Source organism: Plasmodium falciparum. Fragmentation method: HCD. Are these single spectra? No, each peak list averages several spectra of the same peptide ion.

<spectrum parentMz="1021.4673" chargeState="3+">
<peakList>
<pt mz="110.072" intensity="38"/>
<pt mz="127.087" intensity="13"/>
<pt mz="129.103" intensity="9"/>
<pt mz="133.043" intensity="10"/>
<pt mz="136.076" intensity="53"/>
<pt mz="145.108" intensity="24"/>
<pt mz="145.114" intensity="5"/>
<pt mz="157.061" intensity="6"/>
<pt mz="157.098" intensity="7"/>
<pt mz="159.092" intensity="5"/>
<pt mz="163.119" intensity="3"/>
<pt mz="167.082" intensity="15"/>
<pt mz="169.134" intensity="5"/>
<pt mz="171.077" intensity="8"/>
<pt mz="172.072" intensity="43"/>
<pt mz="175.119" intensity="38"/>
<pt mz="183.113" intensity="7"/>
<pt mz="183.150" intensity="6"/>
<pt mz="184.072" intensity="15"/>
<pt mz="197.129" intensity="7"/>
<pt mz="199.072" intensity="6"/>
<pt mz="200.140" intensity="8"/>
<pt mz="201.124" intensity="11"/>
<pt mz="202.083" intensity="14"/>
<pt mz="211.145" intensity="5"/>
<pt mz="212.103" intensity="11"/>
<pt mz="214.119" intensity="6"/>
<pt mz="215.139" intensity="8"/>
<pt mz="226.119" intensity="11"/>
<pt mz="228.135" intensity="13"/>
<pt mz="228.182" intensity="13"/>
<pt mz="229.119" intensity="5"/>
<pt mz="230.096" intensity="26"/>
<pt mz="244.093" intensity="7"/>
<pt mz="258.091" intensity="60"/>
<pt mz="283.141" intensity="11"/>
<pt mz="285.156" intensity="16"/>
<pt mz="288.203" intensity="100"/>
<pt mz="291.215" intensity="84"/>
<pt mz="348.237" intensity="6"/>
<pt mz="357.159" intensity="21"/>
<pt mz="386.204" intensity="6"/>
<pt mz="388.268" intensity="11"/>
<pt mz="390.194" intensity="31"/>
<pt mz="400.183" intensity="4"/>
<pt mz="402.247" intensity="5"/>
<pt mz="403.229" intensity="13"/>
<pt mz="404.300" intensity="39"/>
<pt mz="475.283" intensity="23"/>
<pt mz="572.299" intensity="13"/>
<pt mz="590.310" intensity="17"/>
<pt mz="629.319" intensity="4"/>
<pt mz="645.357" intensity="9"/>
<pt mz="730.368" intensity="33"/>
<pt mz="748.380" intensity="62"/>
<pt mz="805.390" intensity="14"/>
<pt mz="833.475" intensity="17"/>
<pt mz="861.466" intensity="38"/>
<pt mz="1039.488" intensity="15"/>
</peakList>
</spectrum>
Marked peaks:
| m/z | ion |
|---|---|
| 175.119 | y1 +R |
| 288.203 | y2 +I |
| 403.229 | y3 +D |
| 645.357 | y5 +LE |
| 805.390 | y6 +C[Carbamidomethyl] |
| 1039.488 | y8 +YA |
| 390.194 | b2 +[iTRAQ4plex]-MN |
| 590.310 | b4 +IS |
| 748.380 | b6 +TG |
| 861.466 | b7 +I |
| 386.204 | y3-NH3 |
| 572.299 | b4-H2O |
| 730.368 | b6-H2O |
| 475.283 | a3 |
| 833.475 | a7 |
| 169.134 | internal VP-CO |
| 183.113 | internal IS-H2O |
| 197.129 | internal VP |
| 200.140 | internal NI-CO |
| 201.124 | internal IS |
| 228.135 | internal NI |
| 229.119 | internal DI |
| 230.096 | internal PC[Carbamidomethyl]-CO |
| 258.091 | internal PC[Carbamidomethyl] |
| 357.159 | internal VPC[Carbamidomethyl] |
| 133.043 | C(cam) immonium |
| 136.076 | Y immonium |
| 145.108 | tag ion |
First choice: [iTRAQ4plex]-MNISTGIVPC[Carbamidomethyl]VSSDSTDDYAC[Carbamidomethyl]LEDIR 90%
Modifications: an iTRAQ 4-plex tag on the N-terminus, carbamidomethylation on C10 and carbamidomethylation on C21 | Molecular formula: C123[13C]3H204N33[15N]O48S3 | Cleavages seen: 10 of 25 | Stretches of unproven order: M1-N2, I3-S4, T5-G6, V8-D18, Y19-A20, L22-E23